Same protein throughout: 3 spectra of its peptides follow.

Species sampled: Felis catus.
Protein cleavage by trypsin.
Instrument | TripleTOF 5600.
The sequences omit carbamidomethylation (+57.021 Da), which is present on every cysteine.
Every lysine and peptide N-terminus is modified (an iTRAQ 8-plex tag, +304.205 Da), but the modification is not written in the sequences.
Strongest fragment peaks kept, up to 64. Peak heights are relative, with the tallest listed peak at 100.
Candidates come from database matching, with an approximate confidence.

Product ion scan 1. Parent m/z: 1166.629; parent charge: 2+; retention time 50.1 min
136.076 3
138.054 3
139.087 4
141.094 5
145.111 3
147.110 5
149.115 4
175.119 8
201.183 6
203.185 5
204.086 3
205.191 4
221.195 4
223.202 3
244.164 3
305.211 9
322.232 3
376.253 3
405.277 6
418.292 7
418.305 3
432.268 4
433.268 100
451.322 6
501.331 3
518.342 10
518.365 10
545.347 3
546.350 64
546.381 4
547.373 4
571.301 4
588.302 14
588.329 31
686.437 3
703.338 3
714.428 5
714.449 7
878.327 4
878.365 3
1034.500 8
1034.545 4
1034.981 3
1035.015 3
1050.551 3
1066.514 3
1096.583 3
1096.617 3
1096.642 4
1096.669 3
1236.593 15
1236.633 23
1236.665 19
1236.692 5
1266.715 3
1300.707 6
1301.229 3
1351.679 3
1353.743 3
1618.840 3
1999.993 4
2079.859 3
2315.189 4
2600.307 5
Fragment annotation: [(433.268, "b_1"), (546.350, "b_2"), (588.329, "y_4"), (1236.633, "y_10"), (518.365, "a_2"), (305.211, "cleaved tag"), (175.119, "y_1"), (714.449, "b_4"), (405.277, "a_1"), (1096.642, "b_8"), (571.301, "y_4-NH3"), (1618.840, "y_14"), (1066.514, "y_8"), (1266.715, "b_10"), (1353.743, "b_11"), (136.076, "Imm-Y"), (1351.679, "y_11")]
Putative peptide: QIPAPGLDGLSIYDNWIR (prob. 99%)

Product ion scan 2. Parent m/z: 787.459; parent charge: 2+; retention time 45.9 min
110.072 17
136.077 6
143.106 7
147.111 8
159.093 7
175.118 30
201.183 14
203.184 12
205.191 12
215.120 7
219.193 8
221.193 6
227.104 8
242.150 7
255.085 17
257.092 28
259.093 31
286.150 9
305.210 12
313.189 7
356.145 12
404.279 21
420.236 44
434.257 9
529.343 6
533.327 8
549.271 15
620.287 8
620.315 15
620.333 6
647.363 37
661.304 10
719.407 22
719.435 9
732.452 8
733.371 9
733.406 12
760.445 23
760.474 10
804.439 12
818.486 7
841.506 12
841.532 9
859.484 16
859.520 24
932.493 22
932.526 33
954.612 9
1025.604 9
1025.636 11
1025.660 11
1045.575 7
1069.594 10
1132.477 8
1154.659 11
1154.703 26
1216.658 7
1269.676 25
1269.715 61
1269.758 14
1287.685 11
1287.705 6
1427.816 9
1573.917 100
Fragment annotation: [(1573.917, "p"), (420.236, "b_1"), (175.118, "y_1"), (1154.703, "y_10"), (932.493, "b_6"), (620.315, "b_3"), (804.439, "b_5"), (733.406, "b_4"), (305.210, "cleaved tag"), (1025.636, "y_9"), (841.532, "y_7"), (954.612, "y_8"), (286.150, "y_2-NH3"), (1045.575, "b_7"), (313.189, "internal-LAQ"), (529.343, "y_4")]
Putative peptide: DEALAQLLLQR (prob. 99%)

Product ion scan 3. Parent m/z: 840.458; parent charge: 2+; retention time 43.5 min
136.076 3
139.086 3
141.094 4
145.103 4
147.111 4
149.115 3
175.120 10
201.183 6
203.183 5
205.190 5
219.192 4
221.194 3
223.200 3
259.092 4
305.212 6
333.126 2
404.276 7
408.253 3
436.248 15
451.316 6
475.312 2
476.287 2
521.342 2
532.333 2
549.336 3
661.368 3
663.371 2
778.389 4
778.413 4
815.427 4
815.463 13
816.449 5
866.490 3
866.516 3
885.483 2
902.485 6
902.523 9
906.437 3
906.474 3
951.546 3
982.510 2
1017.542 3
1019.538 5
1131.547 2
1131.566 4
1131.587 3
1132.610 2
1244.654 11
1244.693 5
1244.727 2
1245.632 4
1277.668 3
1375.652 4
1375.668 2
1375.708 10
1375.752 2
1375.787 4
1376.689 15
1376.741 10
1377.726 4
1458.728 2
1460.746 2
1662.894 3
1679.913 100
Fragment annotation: [(1679.913, "p"), (436.248, "b_1"), (1244.654, "y_10"), (1376.741, "b_9"), (175.120, "y_1"), (902.523, "y_7"), (305.212, "cleaved tag"), (1019.538, "b_6"), (778.413, "b_4"), (408.253, "a_1"), (906.474, "b_5"), (1131.587, "y_9"), (549.336, "b_2"), (661.368, "y_5"), (1017.542, "y_8"), (521.342, "a_2"), (885.483, "y_7-NH3"), (663.371, "b_3")]
Putative peptide: MLNDQLMLLER (prob. 99%)

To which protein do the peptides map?
N-acetylated alpha-linked acidic dipeptidase like 1 (NAALADL1, A0ABI8AR90).

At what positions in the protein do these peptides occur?
DEALAQLLLQR (81-91), QIPAPGLDGLSIYDNWIR (477-494), MLNDQLMLLER (659-669).

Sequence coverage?
Of the 745 residues in the protein, the peptides cover 40, or 5%.